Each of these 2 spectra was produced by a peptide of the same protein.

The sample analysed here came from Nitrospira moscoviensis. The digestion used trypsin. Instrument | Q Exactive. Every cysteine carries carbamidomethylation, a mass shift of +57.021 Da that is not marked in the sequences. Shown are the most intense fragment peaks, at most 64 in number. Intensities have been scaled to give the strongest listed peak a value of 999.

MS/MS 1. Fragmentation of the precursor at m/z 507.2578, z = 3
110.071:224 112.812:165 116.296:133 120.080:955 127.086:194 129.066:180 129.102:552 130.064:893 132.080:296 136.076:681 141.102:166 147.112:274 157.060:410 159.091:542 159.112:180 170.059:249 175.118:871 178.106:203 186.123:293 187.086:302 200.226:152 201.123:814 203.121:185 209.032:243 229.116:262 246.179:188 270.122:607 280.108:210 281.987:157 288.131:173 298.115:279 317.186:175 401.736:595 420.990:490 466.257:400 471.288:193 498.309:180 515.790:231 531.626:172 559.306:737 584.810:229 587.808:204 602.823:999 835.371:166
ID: EWSSVEWTAIRR (confidence 0.99)
Peak identities:
  602.823 y10(2+)
  175.118 y1
  559.306 y9(2+)
  401.736 y6(2+)
  159.091 imm(W)
  466.257 y7(2+)
  298.115 b2-H2O
  515.790 y8(2+)
  498.309 y4-NH3
  288.131 a2

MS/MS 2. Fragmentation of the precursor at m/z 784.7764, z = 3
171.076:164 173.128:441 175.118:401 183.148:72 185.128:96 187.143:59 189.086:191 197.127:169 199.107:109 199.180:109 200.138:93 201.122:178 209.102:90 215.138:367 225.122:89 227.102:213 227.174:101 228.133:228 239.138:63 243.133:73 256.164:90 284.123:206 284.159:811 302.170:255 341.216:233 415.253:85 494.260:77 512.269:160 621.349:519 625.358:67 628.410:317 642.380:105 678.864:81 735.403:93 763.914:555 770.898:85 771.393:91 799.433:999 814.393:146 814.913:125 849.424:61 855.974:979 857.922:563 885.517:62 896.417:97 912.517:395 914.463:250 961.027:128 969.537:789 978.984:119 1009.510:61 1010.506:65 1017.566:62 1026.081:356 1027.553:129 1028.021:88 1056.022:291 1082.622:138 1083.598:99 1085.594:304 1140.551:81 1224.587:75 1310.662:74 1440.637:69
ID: STLLNLIAGLDRPTSGDIVLAGR (confidence 0.99)
Peak identities:
  799.433 y16(2+)
  855.974 y17(2+)
  284.159 b3-H2O
  969.537 y19(2+)
  763.914 y15(2+)
  621.349 y12(2+)
  175.118 y1
  912.517 y18(2+)
  215.138 internal TL
  1026.081 y20(2+)
  628.410 y6
  1085.594 y11
  302.170 b3
  341.216 internal LLN
  228.133 internal LN
  189.086 b2
  197.127 internal TL-H2O
  171.076 b2-H2O
  512.269 b5-NH3
  1082.622 y21(2+)
  961.027 y19-NH3(2+)
  199.180 internal LL-CO
  199.107 internal PT
  642.380 b6
  227.174 internal LL
  185.128 internal IA
  735.403 y14(2+)
  200.138 internal LN-CO
  415.253 b4
  678.864 y13(2+)
  625.358 b6-NH3
  1017.566 y20-NH3(2+)
  187.143 internal TL-CO

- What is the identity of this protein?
  ABC transporter domain-containing protein (NITMOv2_0966, A0A0K2G8W3).

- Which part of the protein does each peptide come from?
  STLLNLIAGLDRPTSGDIVLAGR (45-67), EWSSVEWTAIRR (71-82).

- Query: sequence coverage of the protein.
  The covered part amounts to 35 of 232 residues (15%).